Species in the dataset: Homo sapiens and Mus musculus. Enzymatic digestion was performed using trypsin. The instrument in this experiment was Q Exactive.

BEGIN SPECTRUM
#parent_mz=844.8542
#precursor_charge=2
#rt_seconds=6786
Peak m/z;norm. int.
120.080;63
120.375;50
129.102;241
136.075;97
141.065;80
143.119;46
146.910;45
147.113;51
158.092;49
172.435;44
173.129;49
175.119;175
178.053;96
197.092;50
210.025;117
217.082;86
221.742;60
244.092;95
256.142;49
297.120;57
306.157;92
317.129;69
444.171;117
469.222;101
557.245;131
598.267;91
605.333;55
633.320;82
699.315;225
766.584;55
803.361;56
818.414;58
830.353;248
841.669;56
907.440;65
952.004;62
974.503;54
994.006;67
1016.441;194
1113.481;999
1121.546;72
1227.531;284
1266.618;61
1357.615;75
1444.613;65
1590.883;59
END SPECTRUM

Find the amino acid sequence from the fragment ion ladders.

Precursor m/z 844.8542, charge 2+, neutral mass 1687.694 Da.

The y-ion series, read from the C-terminus, with a start of 19.018 (water plus a proton):
y1 175.119: +156.101 = R
y2 306.157: +131.038 = M
y3 469.222: +163.065 = Y
y4 598.267: +129.045 = E
y5 699.315: +101.048 = T
y6 830.353: +131.038 = M
y7 1016.441: +186.088 = W
y8 1113.481: +97.040 = P
y9 1227.531: +114.050 = N
How far from the last y ion to MH+? 461.17 = a gap, left open

These singly charged ions give only part of the sequence: [461.17 Da]NPWMTEYMR.

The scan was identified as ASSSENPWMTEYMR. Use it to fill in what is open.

Gap 461.17 -> ASSSE (461.176)
Its calculated mass is 1687.697 Da, and the precursor gives 1687.694.

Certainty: secure
Peak assignments: 175.119 -> y1 | 306.157 -> y2 | 469.222 -> y3 | 598.267 -> y4 | 699.315 -> y5 | 830.353 -> y6 | 1016.441 -> y7 | 1113.481 -> y8 | 557.245 -> y8++ | 1227.531 -> y9 | 158.092 -> y1-NH3 | 141.065 -> b2-H2O | 444.171 -> b5-H2O | 217.082 -> int. SE | 244.092 -> int. EN | 136.075 -> imm Y